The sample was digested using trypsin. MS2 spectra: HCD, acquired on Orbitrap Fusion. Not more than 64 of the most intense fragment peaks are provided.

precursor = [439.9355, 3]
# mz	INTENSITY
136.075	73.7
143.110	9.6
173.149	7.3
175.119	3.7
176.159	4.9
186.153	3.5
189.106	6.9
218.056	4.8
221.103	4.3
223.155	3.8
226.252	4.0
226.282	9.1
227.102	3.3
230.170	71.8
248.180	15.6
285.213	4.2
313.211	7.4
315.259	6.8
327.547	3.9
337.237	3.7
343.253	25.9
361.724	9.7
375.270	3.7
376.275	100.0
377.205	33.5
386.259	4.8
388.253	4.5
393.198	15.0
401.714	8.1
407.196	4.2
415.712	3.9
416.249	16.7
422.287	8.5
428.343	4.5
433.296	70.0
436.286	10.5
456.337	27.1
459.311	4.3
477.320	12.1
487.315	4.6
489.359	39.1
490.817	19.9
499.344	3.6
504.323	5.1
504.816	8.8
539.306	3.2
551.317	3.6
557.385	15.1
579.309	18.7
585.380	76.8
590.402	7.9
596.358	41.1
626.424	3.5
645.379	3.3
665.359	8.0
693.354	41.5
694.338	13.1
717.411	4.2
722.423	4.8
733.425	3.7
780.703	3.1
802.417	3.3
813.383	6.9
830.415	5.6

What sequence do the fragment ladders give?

A neutral mass of 1316.785 Da follows from the precursor at m/z 439.9355 with charge 3+.

y series (read from the C-terminus; start 19.018, water plus a proton):
y1 376.275: +357.257 = K(+229.16)
y2 433.296: +57.021 = G
y3 596.358: +163.062 = Y
Step from the final y ion to the whole peptide (MH+): 721.43 = residues left unassigned

b series, N-terminal end first, starting from the mass of a proton (1.007):
b1 343.253: +342.246 = L/I with the terminal +229.16
b2 456.337: +113.084 = L/I
b3 585.380: +129.043 = E

b 585.380 plus y 596.358 differs from the neutral mass plus two protons by 137.06 = H

Peptide matched to the spectrum: [TMT6plex]-LLEHYGK[TMT6plex], computed mass 1316.786 Da. The steps do not tell L from I, so the letters chosen there are not shown by the ladders.

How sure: 0.85
Runners-up: [TMT6plex]-LIEHYGK[TMT6plex] 0.10
Annotated peaks, assuming the first: Imm-Y (136.075), whole tag (230.170), a1 (315.259), b1 (343.253), b4++ (361.724), y1 (376.275), a2 (428.343), y2 (433.296), b2 (456.337), a3 (557.385), b3 (585.380), y3 (596.358)